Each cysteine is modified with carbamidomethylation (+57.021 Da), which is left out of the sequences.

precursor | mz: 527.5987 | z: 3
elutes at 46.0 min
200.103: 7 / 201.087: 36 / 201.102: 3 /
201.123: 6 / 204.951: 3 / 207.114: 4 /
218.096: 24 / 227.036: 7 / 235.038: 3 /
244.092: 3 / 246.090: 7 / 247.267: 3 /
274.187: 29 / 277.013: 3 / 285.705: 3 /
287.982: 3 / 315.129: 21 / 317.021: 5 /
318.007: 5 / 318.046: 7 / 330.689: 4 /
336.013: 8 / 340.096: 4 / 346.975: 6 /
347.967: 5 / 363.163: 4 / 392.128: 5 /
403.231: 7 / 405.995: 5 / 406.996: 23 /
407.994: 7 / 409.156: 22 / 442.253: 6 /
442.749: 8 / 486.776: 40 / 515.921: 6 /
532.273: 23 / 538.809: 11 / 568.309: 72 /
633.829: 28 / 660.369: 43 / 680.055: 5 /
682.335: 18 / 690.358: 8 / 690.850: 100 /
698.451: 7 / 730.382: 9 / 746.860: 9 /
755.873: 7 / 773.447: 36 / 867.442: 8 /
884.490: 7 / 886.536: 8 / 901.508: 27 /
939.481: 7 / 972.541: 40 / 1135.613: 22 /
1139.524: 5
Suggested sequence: AENMYAQIKEEVR [99%]
Modifications: none
Mass error: +4.9 ppm
Explained intensity: 76%
Bonds covered: 10 of 12
Protein: Microtubule-actin cross-linking factor 1, isoforms 6/7 (MACF1, O94854)
Position in protein: 1992-2004
Species: Homo sapiens
Neutral mass: 1579.774 Da
Residues the ladder does not order: A1-E2, V12-R13
Annotated peaks: 200.103 is internal-AQ, 201.087 is b2, 218.096 is internal-NM-CO, 244.092 is internal-EN, 246.090 is internal-NM, 274.187 is y2, 315.129 is b3, 330.689 is y5++, 363.163 is internal-YAQ, 403.231 is y3, 409.156 is internal-NMY, 442.253 is y7-H2O++, 442.749 is y7-NH3++, 486.776 is y8++, 532.273 is y4, 568.309 is y9++, 633.829 is y10++, 660.369 is y5, 682.335 is y11-NH3++, 690.850 is y11++, 746.860 is y12-NH3++, 773.447 is y6, 884.490 is y7-NH3, 901.508 is y7, 972.541 is y8, 1135.613 is y9

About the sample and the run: Organism: Homo sapiens. Sample details: clinical group: acute myeloid leukemia; method: LC-MS/MS, Q Exactive. Proteins were proteolysed with trypsin. The peptide ions were fragmented by HCD.